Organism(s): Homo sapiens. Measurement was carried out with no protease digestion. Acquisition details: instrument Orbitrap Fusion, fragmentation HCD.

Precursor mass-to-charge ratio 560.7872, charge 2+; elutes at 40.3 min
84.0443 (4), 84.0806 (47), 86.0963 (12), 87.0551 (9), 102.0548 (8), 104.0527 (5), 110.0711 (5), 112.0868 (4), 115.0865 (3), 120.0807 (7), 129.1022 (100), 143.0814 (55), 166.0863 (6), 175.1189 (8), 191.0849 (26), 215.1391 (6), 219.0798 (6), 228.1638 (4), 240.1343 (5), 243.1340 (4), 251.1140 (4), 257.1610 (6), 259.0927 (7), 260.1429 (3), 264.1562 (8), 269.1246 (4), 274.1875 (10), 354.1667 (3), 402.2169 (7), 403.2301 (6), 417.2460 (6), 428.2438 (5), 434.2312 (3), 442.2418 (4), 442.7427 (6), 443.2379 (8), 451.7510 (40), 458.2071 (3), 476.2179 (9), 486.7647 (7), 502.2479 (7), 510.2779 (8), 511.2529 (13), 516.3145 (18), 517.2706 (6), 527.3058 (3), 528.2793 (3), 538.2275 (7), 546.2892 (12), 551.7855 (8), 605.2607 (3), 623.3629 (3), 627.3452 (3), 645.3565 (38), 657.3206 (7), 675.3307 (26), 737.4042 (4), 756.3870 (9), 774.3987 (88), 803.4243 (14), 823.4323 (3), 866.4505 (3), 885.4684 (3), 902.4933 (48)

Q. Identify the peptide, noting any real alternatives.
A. SMKEELERV (99%)

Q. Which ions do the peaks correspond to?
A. imm. E-H2O 84.0443, imm. K-NH3 84.0806, imm. L/I 86.0963, imm. E 102.0548, imm. M 104.0527, imm. R-NH3 112.0868, a2 191.0849, int. EL-CO 215.1391, b2 219.0798, int. EL 243.1340, y2-NH3 257.1610, int. EE 259.0927, int. MK 260.1429, y2 274.1875, y3 403.2301, y7-H2O(2+) 442.7427, y7-NH3(2+) 443.2379, y7(2+) 451.7510, b4-H2O 458.2071, b4 476.2179, b8(2+) 502.2479, y4 516.3145, y8(2+) 517.2706, int. ELER 528.2793, parent-H2O(2+) 551.7855, b5 605.2607, y5-H2O 627.3452, y5 645.3565, y6-H2O 756.3870, y6 774.3987, y7-NH3 885.4684, y7 902.4933